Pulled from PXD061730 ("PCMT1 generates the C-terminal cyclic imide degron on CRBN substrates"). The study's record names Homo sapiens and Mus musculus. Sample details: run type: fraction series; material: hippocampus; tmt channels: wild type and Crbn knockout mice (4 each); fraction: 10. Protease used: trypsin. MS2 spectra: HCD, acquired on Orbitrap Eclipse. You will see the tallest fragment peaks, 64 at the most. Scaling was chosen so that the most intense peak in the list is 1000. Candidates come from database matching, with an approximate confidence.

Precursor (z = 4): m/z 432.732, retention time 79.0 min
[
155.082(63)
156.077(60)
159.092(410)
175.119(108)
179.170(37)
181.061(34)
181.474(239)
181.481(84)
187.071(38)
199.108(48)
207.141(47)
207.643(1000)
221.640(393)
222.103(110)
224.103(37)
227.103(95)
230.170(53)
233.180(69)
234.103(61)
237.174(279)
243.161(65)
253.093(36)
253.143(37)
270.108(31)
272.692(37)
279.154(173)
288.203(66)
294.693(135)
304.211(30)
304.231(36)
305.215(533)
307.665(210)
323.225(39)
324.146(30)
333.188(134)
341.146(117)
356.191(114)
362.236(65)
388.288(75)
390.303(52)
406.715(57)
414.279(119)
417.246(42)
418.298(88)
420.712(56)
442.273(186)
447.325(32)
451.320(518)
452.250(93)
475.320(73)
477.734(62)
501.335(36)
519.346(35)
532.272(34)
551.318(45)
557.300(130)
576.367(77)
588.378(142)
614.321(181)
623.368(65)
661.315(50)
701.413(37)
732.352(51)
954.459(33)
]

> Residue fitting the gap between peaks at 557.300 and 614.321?
That is a gap of 57.021, so it matches glycine (G) (residue mass 57.021).

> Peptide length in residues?
The peptide has 9 residues.

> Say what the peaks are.
y1 at 451.320 | y2 at 588.378 | y2 2+ at 294.693 | b1 at 442.273 | b1 2+ at 221.640 | b2 at 557.300 | b2 2+ at 279.154 | b3 at 614.321 | b3 2+ at 307.665 | b4 2+ at 356.191 | b5 2+ at 420.712 | b6 at 954.459 | b6 2+ at 477.734 | a1 at 414.279 | int. N[+0.9840]GP at 270.108 | int. PEN at 341.146 | imm. W at 159.092 | intact tag at 305.215

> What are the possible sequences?
[+304.2071]-HN[+0.9840]GPENWHK[+304.2071] (99%)

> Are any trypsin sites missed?
No missed sites.